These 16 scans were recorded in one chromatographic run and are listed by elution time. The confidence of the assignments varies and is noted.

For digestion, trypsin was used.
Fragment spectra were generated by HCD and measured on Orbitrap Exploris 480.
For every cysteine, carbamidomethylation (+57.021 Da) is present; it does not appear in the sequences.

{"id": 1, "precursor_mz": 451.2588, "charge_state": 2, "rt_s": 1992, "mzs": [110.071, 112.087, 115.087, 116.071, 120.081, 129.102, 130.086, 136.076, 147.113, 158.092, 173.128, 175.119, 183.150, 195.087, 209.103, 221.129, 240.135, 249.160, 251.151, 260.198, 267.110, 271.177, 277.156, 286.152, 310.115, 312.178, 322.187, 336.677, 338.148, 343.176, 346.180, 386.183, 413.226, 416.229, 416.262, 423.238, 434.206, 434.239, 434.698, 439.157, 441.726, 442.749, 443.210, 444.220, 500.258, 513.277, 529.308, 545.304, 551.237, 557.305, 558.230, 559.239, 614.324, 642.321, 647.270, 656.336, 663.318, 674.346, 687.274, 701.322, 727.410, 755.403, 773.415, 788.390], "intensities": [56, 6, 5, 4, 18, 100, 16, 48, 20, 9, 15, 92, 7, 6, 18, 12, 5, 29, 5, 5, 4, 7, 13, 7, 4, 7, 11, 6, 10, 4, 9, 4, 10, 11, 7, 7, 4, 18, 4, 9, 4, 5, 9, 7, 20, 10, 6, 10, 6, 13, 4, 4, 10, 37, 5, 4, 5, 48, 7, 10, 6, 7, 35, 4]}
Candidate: KVEELAGR
Estimated confidence: very high
Lower-ranked matches: -
Peaks accounted for:
mz,ion
175.119,y1
674.346,y6
773.415,y7
545.304,y5
443.210,internal EELA
158.092,y1-NH3
416.262,y4
286.152,y3-NH3
755.403,y7-H2O
112.087,Imm-R-NH3
442.749,parent-NH3^2
656.336,y6-H2O

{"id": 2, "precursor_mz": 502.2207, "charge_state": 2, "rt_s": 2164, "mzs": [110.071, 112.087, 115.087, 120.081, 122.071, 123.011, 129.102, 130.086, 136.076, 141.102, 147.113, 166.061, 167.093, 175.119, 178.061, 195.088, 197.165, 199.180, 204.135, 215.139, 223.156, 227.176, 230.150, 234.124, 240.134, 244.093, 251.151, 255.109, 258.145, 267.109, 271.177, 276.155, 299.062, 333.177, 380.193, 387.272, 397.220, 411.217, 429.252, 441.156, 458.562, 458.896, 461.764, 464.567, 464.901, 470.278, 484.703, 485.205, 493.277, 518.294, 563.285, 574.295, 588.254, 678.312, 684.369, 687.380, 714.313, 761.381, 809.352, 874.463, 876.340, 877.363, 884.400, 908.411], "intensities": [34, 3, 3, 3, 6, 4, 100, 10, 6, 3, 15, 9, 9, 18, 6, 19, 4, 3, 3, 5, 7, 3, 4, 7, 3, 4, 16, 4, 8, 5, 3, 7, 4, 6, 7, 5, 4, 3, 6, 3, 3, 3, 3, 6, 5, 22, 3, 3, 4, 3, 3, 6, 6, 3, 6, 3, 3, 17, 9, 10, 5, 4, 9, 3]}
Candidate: GHMDMVGEK
Estimated confidence: very high
Lower-ranked matches: -
Peaks accounted for:
mz,ion
129.102,y1-H2O
110.071,Imm-H
195.088,b2
147.113,y1
130.086,y1-NH3
167.093,a2
809.352,y7
258.145,y2-H2O
276.155,y2
333.177,y3
678.312,y6
441.156,b4
563.285,y5

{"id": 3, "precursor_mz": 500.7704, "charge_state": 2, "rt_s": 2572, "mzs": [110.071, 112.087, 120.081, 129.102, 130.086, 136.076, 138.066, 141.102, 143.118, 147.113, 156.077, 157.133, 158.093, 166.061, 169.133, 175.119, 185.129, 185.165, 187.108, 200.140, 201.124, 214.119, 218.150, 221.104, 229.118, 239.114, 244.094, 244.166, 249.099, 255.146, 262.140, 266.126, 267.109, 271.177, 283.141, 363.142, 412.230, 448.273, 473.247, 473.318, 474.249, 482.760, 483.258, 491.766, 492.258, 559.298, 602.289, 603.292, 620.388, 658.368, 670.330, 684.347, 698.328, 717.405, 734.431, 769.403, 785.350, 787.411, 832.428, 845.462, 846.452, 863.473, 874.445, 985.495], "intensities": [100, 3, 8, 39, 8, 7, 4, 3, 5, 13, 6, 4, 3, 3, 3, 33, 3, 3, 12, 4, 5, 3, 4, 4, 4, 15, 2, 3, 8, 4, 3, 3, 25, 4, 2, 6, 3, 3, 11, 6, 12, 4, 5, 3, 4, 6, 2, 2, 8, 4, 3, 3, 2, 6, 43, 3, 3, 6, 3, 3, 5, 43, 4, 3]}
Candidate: HENFGLKR
Estimated confidence: very high
Lower-ranked matches: -
Peaks accounted for:
mz,ion
110.071,Imm-H
863.473,y7
734.431,y6
175.119,y1
267.109,b2
239.114,a2
620.388,y5
249.099,b2-H2O
120.081,Imm-F
363.142,b3-H2O
473.318,y4
717.405,y6-NH3
846.452,y7-NH3
492.258,parent-NH3^2
158.093,y1-NH3
845.462,y7-H2O
670.330,a6
112.087,Imm-R-NH3
491.766,parent-H2O^2
244.094,internal EN
698.328,b6

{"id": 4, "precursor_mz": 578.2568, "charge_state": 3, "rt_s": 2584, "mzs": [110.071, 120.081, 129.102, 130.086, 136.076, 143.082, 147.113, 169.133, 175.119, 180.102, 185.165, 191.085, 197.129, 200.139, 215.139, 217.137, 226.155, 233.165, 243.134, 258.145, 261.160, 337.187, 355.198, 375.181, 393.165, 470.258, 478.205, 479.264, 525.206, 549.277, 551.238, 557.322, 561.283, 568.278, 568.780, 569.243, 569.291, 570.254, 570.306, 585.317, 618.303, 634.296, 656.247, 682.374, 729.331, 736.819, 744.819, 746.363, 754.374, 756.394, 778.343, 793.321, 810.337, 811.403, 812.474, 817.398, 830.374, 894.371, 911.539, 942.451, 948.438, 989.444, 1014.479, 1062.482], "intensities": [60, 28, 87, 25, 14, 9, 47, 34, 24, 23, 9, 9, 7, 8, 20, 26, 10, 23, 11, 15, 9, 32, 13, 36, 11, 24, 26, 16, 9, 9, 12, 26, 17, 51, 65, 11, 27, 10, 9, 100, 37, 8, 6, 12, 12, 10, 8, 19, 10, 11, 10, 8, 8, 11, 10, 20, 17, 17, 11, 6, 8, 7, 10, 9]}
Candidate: IM[Oxidation]N[Deamidated]GTHNMAQGPAMSR
Estimated confidence: high
Lower-ranked matches: -
Peaks accounted for:
mz,ion
110.071,Imm-H
618.303,y6
375.181,y3-H2O
175.119,y1
817.398,y8
746.363,y7
561.283,y5
729.331,y7-NH3
393.165,b7^2
778.343,y15-CH4SO^2
736.819,y14^2
1062.482,y10
948.438,y9
810.337,y15^2
197.129,b2-CH4SO

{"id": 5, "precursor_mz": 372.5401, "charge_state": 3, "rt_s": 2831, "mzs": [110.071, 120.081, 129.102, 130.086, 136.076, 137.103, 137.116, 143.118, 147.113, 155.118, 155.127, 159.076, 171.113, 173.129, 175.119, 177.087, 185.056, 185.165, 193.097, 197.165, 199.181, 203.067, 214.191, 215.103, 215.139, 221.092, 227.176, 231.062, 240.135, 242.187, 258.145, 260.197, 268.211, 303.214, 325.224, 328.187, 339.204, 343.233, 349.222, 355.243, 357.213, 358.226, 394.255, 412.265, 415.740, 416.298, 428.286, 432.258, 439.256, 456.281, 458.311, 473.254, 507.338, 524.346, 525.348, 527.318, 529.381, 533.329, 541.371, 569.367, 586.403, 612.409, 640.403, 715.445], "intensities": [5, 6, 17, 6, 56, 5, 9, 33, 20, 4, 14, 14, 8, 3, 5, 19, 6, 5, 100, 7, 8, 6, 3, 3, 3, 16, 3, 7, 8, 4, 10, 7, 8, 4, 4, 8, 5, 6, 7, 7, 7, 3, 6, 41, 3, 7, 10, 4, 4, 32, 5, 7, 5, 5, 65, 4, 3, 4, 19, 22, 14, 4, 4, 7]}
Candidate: GLDDEGLIRK
Estimated confidence: very high
Lower-ranked matches: -
Peaks accounted for:
mz,ion
143.118,a2
147.113,y1
129.102,y1-H2O
586.403,y5
258.145,a3
171.113,b2
473.254,y8^2
715.445,y6
349.222,y6-H2O^2
416.298,y3
130.086,y1-NH3
303.214,y2
358.226,y6^2
529.381,y4
415.740,y7^2

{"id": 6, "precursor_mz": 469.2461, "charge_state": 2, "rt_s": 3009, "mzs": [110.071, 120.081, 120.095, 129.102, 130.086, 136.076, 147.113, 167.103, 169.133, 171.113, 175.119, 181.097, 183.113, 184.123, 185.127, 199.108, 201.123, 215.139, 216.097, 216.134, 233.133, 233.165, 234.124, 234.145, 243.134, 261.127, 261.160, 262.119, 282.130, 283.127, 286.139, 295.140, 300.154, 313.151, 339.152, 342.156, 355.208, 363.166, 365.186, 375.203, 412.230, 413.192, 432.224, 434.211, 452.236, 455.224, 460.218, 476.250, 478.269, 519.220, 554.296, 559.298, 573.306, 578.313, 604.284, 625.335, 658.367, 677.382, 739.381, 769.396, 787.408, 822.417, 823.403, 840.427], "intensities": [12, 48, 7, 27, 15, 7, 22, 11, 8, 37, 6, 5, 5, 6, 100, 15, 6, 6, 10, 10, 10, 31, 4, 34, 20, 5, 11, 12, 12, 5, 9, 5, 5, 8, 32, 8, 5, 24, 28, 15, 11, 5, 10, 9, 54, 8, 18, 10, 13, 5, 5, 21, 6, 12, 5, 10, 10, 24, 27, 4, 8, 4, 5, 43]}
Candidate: PTNFIMSK
Estimated confidence: very high
Lower-ranked matches: -
Peaks accounted for:
mz,ion
120.081,Imm-F
840.427,y7
171.113,a2
234.145,y2
365.186,y3
739.381,y6
129.102,y1-H2O
363.166,internal TNF
147.113,y1
460.218,b4
130.086,y1-NH3
199.108,b2
375.203,internal NFI
478.269,y4
476.250,internal TNFI
625.335,y5
216.134,y2-H2O
432.224,a4
313.151,b3
573.306,b5
181.097,b2-H2O
295.140,b3-H2O
823.403,y7-NH3
822.417,y7-H2O

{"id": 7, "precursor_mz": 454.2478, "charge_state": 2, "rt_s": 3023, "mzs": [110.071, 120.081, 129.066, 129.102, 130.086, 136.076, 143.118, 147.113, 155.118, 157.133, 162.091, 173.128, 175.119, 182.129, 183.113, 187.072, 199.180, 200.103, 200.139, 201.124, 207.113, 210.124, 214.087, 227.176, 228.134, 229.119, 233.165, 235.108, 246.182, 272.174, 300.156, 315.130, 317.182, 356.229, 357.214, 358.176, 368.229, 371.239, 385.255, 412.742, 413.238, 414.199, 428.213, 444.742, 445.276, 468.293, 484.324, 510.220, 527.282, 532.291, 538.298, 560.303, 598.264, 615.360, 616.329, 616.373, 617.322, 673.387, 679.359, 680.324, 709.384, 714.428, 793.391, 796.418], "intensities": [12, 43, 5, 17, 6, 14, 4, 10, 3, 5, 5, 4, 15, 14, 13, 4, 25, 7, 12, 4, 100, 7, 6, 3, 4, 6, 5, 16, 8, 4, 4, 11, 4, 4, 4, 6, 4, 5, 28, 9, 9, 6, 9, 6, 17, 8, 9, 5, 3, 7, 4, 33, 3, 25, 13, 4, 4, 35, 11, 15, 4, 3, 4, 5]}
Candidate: SFIDAQVK
Estimated confidence: very high
Lower-ranked matches: -
Peaks accounted for:
mz,ion
207.113,a2
120.081,Imm-F
673.387,y6
560.303,y5
129.102,y1-H2O
445.276,y4
235.108,b2
315.130,internal DAQ
147.113,y1
428.213,internal IDAQ
246.182,y2
130.086,y1-NH3
414.199,internal DAQV
300.156,internal IDA
357.214,y3-NH3
356.229,y3-H2O

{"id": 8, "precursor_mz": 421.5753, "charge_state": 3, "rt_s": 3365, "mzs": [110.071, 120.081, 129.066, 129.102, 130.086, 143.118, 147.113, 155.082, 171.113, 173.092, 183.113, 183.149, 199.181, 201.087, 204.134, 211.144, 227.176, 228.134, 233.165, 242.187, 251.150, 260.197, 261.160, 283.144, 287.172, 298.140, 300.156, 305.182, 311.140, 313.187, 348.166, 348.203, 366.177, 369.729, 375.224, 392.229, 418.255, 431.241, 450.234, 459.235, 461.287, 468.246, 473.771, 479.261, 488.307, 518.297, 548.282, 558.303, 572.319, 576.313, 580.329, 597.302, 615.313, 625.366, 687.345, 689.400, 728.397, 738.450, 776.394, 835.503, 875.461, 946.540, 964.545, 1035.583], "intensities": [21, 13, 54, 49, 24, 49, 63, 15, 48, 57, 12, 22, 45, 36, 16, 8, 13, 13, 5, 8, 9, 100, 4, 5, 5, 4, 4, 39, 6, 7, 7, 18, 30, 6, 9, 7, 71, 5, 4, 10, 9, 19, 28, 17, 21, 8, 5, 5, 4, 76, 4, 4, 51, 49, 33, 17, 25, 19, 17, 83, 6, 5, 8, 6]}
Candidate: no confident match

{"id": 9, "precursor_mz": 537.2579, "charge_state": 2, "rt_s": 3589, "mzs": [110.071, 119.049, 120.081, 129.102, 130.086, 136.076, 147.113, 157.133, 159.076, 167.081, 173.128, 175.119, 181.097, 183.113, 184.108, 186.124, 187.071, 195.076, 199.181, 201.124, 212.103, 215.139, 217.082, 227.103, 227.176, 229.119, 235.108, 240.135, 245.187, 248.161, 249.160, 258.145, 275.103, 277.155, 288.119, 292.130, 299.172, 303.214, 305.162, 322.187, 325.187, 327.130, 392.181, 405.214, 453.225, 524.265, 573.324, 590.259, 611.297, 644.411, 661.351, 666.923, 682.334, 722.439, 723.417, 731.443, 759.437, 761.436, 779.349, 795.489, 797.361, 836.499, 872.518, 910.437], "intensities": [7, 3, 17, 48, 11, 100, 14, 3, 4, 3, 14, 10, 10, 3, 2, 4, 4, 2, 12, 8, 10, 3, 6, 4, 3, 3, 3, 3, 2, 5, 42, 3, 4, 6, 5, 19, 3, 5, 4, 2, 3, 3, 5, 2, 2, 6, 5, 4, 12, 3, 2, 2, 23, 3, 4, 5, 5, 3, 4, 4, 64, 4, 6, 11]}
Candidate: YLDASAMFR
Estimated confidence: very high
Lower-ranked matches: -
Peaks accounted for:
mz,ion
136.076,Imm-Y
797.361,y7
249.160,a2
682.334,y6
120.081,Imm-F
611.297,y5
910.437,y8
175.119,y1
201.124,internal LD-CO
277.155,b2
524.265,y4
392.181,b3
159.076,internal AS
187.071,internal DA
305.162,y2-NH3
779.349,y7-H2O
229.119,internal LD
322.187,y2
453.225,y3

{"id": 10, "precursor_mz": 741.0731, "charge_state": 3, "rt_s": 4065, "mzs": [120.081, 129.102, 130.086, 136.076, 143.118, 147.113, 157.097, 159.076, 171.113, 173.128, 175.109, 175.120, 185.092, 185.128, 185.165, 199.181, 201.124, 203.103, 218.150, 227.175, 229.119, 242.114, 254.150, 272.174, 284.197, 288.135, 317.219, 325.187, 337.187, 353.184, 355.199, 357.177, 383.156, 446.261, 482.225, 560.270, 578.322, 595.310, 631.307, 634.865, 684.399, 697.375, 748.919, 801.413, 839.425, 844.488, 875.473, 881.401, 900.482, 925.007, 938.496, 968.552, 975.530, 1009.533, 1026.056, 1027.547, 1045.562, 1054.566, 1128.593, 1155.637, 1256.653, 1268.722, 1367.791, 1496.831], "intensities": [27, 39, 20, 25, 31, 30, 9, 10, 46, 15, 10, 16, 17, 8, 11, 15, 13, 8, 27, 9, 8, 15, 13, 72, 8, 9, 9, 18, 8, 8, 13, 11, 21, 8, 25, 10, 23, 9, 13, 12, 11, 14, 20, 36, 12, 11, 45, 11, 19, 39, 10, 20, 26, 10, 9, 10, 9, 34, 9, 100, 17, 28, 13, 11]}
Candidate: IGTTVN[Ammonia-loss]GVEVLPVDRLEEVAK
Estimated confidence: moderate
Lower-ranked matches: -
Peaks accounted for:
mz,ion
1155.637,y10
171.113,b2
875.473,y16^2
129.102,y1-H2O
925.007,y17^2
1054.566,y20^2
143.118,a2
147.113,y1
1268.722,y11
218.150,y2
975.530,y18^2
578.322,y10^2
383.156,internal N[Ammonia-loss]GVE
748.919,y13^2
130.086,y1-NH3
185.092,internal TT-H2O
201.124,y2-NH3
1367.791,y12
355.199,b4-H2O
254.150,b3-H2O
634.865,y11^2
684.399,y12^2
844.488,y7
1496.831,y13
175.109,internal TT-CO
159.076,internal GT
1026.056,y19^2
1045.562,y20-H2O^2
157.097,internal GV
317.219,y3
203.103,internal TT
446.261,y4
229.119,internal VE
353.184,internal VN[Ammonia-loss]GV

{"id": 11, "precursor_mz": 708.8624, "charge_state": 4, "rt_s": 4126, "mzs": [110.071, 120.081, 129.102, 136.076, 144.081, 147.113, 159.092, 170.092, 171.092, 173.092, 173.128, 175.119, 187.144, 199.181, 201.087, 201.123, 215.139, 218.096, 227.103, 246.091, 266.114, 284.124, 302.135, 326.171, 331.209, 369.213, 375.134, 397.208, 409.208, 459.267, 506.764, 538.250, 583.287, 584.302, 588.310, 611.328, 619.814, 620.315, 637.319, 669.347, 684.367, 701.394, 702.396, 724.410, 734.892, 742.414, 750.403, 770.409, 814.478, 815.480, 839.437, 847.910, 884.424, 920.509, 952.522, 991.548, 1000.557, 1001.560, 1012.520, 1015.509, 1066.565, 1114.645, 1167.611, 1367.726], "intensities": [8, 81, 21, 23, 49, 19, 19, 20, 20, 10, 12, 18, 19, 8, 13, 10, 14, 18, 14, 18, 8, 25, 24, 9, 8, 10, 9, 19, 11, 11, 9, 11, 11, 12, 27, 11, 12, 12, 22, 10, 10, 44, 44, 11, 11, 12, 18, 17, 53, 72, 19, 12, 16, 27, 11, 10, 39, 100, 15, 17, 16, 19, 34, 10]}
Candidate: KAIDHGIYNPEVGN[Deamidated]GQFAGLIVEFDK
Estimated confidence: high
Lower-ranked matches: KAIDHGIYNPEVGNGQ[Deamidated]FAGLIVEFDK - very low
Peaks accounted for for the first candidate:
mz,ion
120.081,Imm-F
920.509,y8
136.076,Imm-Y
637.319,y5
129.102,y1-H2O
147.113,y1
750.403,y6
1012.520,b9
620.315,b11^2+i
847.910,b16^2
619.814,b11^2
538.250,y4
409.208,y3
669.347,b12^2
991.548,y9
326.171,internal PEV
506.764,b9^2
110.071,Imm-H

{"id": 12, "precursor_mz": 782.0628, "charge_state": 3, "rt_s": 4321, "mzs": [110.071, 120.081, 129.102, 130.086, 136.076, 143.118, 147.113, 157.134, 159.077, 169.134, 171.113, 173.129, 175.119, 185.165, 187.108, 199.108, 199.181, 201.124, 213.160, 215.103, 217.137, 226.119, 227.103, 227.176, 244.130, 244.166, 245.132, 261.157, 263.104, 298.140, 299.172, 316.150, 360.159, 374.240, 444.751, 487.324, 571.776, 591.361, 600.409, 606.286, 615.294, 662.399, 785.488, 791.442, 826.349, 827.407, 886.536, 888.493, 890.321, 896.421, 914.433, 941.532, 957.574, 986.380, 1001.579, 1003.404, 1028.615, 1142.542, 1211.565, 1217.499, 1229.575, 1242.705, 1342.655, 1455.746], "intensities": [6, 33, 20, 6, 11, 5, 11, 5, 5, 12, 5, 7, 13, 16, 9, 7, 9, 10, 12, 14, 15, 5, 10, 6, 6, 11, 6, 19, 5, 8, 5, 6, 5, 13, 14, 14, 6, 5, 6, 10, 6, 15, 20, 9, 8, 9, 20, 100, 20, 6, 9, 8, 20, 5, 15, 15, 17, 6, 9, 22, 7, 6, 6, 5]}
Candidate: IMDANDDDLVDVAATGQILLNK
Estimated confidence: very high
Lower-ranked matches: -
Peaks accounted for:
mz,ion
1217.499,b11
129.102,y1-H2O
785.488,y7
890.321,b8
886.536,y8
957.574,y9
261.157,y2
1028.615,y10
1003.404,b9
217.137,a2
487.324,y4
374.240,y3
147.113,y1
244.166,y4^2
600.409,y5
245.132,b2
130.086,y1-NH3
244.130,y2-NH3
1242.705,y12
986.380,b9-NH3
360.159,b3
299.172,internal GQI

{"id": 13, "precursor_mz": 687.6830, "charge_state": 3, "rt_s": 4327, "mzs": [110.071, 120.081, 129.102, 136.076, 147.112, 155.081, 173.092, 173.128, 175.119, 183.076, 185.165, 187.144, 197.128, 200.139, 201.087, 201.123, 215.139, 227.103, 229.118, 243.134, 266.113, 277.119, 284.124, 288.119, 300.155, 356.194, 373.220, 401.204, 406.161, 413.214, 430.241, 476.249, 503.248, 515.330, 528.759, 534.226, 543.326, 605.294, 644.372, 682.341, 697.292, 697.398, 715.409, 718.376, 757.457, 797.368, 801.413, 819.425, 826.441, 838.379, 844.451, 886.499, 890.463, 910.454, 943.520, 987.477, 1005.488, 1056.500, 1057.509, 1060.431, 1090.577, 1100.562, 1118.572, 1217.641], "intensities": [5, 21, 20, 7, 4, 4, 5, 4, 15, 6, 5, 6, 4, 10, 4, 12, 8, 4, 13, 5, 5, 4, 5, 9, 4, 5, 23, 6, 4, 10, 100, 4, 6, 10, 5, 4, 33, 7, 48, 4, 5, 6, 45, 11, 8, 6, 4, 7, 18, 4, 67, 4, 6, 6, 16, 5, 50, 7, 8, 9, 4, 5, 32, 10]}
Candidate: RDFDYFTDLELEGGLLR as its M+2 isotope
Estimated confidence: high
Lower-ranked matches: -
Peaks accounted for:
mz,ion
644.372,y6
120.081,Imm-F
175.119,y1
515.330,y5
1060.431,b8
757.457,y7
136.076,Imm-Y
697.292,b5
534.226,b4
886.499,y8

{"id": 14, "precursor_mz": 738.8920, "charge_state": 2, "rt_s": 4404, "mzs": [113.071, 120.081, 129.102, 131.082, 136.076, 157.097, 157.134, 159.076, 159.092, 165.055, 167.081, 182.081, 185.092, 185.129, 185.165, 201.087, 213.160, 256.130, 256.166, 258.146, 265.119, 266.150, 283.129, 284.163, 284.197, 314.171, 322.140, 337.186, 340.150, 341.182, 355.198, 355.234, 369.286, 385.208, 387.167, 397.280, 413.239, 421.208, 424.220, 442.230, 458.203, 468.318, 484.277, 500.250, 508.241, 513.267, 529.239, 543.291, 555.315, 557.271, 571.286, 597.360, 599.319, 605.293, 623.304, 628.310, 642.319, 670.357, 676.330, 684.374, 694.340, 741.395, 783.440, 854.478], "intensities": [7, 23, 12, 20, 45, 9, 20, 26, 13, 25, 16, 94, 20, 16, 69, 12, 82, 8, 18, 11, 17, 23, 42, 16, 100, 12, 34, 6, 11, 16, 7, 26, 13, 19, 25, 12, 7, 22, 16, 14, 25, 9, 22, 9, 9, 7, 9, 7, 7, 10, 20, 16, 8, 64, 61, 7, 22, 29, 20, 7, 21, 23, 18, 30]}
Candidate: IVAIAEWAPSVGTY
Estimated confidence: very high
Lower-ranked matches: -
Peaks accounted for:
mz,ion
284.197,b3
182.081,y1
213.160,b2
185.165,a2
605.293,y6-H2O
623.304,y6
136.076,Imm-Y
283.129,y2
322.140,y3-H2O
854.478,b8
355.234,internal VAIA
159.076,internal GT
458.203,internal AEWA
387.167,internal AEW
266.150,internal PSV-H2O
421.208,y4-H2O
694.340,y7
131.082,internal GT-CO
185.092,internal PS
676.330,y7-H2O
157.134,internal AI-CO
385.208,internal AIAE
256.166,internal AIA
783.440,b7
265.119,y2-H2O
341.182,internal PSVG
185.129,internal AI
597.360,b6
167.081,internal PS-H2O
284.163,internal PSV
442.230,internal PSVGT
369.286,a4
159.092,Imm-W
129.102,internal VG-CO
314.171,internal IAE
201.087,internal AE
397.280,b4
340.150,y3
258.146,internal VGT
500.250,internal IAEW
468.318,b5
157.097,internal VG
508.241,y5-H2O
256.130,internal APS
355.198,internal APSV

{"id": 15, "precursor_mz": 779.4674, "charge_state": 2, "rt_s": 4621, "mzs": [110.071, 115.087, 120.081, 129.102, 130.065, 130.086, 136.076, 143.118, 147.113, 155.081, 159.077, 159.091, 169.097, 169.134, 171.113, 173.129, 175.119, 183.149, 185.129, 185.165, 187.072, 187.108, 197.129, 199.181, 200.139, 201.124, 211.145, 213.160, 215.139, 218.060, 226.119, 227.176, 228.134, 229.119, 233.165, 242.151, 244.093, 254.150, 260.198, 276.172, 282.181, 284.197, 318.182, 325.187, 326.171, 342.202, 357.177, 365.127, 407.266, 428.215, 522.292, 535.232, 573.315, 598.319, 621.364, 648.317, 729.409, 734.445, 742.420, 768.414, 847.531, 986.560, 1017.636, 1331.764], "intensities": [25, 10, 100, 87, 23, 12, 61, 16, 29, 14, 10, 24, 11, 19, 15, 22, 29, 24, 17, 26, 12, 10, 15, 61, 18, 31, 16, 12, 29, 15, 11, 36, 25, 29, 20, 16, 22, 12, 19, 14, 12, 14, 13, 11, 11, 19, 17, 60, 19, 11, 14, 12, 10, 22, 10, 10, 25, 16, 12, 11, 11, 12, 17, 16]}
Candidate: ILDQAGIILVDFKL
Estimated confidence: very high
Lower-ranked matches: -
Peaks accounted for:
mz,ion
120.081,Imm-F
199.181,a2
227.176,b2
598.319,b6
342.202,b3
407.266,y3
260.198,y2
357.177,internal LDQ
1017.636,y9
242.151,internal AGI
734.445,y6
1331.764,y12
284.197,internal GII
522.292,y4
847.531,y7
428.215,internal LDQA
621.364,y5

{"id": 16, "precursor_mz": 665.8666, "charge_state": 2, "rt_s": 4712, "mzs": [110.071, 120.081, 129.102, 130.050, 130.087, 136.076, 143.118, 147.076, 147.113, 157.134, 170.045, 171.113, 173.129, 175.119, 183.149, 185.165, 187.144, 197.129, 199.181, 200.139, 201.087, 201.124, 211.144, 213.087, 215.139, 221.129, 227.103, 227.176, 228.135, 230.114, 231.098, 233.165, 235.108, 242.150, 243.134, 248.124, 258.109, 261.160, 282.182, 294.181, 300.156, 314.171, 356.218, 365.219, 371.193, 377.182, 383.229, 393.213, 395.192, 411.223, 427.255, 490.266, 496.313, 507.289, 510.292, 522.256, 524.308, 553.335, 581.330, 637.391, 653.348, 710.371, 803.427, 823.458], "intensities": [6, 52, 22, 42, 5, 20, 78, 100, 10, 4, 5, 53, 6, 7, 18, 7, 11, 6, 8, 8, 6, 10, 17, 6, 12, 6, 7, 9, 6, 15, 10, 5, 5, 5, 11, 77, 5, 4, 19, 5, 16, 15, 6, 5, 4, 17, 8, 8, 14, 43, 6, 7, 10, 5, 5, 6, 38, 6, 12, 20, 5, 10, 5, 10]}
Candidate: GLEPLAEIIFTQ
Estimated confidence: very high
Lower-ranked matches: -
Peaks accounted for:
mz,ion
147.076,y1
143.118,a2
248.124,y2
171.113,b2
120.081,Imm-F
411.223,internal EPLA
130.050,y1-NH3
524.308,internal PLAEI
637.391,internal PLAEII
282.182,internal PLA
183.149,internal PL-CO
211.144,internal PL
377.182,y3-H2O
300.156,b3
230.114,y2-H2O
314.171,internal LAE
395.192,y3
581.330,b6
215.139,internal LE-CO
243.134,internal LE
823.458,b8
231.098,y2-NH3
710.371,b7
227.176,internal II
199.181,internal II-CO
227.103,internal EP
490.266,y4-H2O
356.218,internal EII
427.255,internal LAEI
201.087,internal AE
553.335,a6
510.292,b5
233.165,internal IF-CO
803.427,y7-H2O
261.160,internal IF